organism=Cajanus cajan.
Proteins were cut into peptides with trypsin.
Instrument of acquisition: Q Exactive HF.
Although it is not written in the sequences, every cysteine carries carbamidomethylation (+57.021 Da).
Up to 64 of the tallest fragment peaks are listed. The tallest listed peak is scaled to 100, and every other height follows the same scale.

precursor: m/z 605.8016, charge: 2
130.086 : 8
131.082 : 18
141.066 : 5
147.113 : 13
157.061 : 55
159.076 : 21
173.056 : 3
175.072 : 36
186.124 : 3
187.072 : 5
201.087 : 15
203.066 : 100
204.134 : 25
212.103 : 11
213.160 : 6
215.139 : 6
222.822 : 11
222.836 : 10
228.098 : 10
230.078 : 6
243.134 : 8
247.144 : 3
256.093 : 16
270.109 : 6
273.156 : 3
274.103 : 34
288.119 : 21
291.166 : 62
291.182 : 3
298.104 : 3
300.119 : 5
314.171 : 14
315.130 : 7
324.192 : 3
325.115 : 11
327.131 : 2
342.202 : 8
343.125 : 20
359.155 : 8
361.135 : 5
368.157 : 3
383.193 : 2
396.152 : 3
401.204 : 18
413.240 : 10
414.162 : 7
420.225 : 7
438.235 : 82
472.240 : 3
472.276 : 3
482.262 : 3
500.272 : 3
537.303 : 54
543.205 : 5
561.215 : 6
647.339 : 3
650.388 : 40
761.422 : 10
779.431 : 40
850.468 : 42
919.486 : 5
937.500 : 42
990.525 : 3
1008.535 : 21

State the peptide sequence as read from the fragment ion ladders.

Precursor (2+) at m/z 605.8016: neutral mass 1209.589 Da.

y-ion ladder, read starting at the C-terminus, from H2O plus a proton (19.018):
y1 147.113: +128.095 = K
y2 204.134: +57.021 = G
y3 291.166: +87.032 = S
y4 438.235: +147.069 = F
y5 537.303: +99.068 = V
y6 650.388: +113.085 = L/I
y7 779.431: +129.043 = E
y8 850.468: +71.037 = A
y9 937.500: +87.032 = S
y10 1008.535: +71.035 = A
Whole peptide (MH+) minus the last y ion: 202.06 = maybe A + M, or D + S; order not shown

From the N-terminus, the b series, with one proton (1.007) as its origin:
b2 203.066: +202.059 = maybe A + M, or D + S; order not shown
b3 274.103: +71.037 = A
b4 361.135: +87.032 = S
b6 561.215: +200.080 = maybe A + E; order not shown

Putting the steps together: <202.059>ASAELVFSGK. This is not a full sequence. L is written for L/I.

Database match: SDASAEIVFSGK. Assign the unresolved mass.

202.059 Da is SD, whose residues add up to 202.059.
Total: 1209.588 Da calculated, 1209.589 Da from the precursor.

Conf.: secure
What each peak is:
b2	203.066
y4	438.235
y3	291.166
y5	537.303
y8	850.468
y9	937.500
y7	779.431
y6	650.388
a2	175.072
b3	274.103
y2	204.134
y10	1008.535
AS internal	159.076
SAE internal	288.119
b4-H2O	343.125
AS-CO internal	131.082
SAEI internal	401.204
b3-H2O	256.093
AE internal	201.087
AEI internal	314.171
y1	147.113
AEIV internal	413.240
y7-H2O	761.422
EI internal	243.134
ASAE internal	359.155
EIV internal	342.202
y1-NH3	130.086
y4-H2O	420.225
b5-H2O	414.162
IV internal	213.160
b6	561.215
EI-CO internal	215.139
SAE-H2O internal	270.109
b4	361.135
DA internal	187.072
b6-H2O	543.205
y9-H2O	919.486
AS-H2O internal	141.066
y2-H2O	186.124
EIV-H2O internal	324.192
VF internal	247.144
y3-H2O	273.156
y10-H2O	990.525